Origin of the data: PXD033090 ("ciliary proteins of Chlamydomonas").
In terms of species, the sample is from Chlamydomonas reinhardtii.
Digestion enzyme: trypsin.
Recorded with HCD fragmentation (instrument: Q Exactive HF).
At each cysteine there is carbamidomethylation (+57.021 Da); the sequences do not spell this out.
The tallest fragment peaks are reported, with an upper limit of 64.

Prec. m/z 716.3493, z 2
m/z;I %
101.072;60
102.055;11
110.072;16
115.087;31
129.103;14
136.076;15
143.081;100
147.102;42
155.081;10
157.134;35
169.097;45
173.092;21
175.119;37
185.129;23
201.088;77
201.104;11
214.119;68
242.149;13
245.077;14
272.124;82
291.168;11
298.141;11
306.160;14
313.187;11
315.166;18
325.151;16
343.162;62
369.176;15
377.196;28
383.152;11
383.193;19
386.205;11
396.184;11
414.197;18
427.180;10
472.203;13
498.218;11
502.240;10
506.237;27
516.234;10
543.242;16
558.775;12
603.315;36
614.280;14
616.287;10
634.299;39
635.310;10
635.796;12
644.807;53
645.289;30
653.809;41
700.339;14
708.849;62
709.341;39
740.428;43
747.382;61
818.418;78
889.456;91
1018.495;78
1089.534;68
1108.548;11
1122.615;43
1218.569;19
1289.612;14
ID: AAAEAEAALQEAMR
Estimated confidence: 99%
Mods: none
Formula: C58H98N18O22S
Theoretical neutral mass: 1430.6824 Da
Precursor error: +1.2 ppm
Matched intensity: 65%
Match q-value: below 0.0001
Peak assignments: 101.072 is immonium Q; 102.055 is immonium E; 115.087 is a2+; 143.081 is b2+; 157.134 is int. AL-CO; 173.092 is int. AE-CO; 175.119 is y1+; 185.129 is int. AL; 201.088 is int. AE; 214.119 is b3+; 242.149 is int. LQ; 272.124 is int. AAE; 306.160 is y2+; 313.187 is int. ALQ; 315.166 is a4+; 325.151 is b4-H2O+; 343.162 is b4+; 377.196 is y3+; 386.205 is a5+; 396.184 is b5-H2O+; 414.197 is b5+; 506.237 is y4+; 543.242 is b6+; 614.280 is b7+; 616.287 is y5-H2O+; 634.299 is y5+; 747.382 is y6+; 818.418 is y7+; 889.456 is y8+; 1018.495 is y9+; 1089.534 is y10+; 1218.569 is y11+; 1289.612 is y12+